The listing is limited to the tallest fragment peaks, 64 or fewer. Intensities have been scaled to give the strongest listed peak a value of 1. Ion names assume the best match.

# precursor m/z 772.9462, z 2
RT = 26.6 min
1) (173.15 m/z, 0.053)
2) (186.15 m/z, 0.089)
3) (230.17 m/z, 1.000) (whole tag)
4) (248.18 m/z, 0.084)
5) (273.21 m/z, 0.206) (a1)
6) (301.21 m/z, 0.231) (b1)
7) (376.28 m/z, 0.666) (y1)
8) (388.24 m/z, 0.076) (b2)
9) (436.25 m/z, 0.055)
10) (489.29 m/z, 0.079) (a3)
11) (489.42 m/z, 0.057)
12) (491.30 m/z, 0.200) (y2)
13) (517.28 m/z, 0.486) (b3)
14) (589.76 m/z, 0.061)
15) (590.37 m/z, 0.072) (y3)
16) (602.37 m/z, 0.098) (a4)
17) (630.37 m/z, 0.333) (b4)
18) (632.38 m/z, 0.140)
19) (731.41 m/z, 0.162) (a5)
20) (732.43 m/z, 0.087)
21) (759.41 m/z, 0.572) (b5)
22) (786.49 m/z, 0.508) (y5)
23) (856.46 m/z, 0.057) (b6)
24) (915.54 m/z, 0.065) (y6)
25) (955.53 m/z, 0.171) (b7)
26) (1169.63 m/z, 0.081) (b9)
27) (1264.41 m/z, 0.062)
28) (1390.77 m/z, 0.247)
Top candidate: [TMT6plex]-ASELEPVVDK[TMT6plex]
Certainty: 99%
Mods: a TMT 6/10/11-plex tag on the N-terminus and a TMT 6/10/11-plex tag on K10
Theoretical neutral mass: 1543.8863 Da
Share of listed intensity explained: 84%
Backbone bonds with an ion: 9 of 9
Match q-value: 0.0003
Species: Danio rerio
Cleavage: one end was not made by the enzyme
Order not shown by the fragments: none

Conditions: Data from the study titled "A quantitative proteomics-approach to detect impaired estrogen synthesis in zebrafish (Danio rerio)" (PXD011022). Sample species: Danio rerio. Sample details: material: testis; time: 21 days exposure. Protease for the digest: trypsin. MS used: Q Exactive.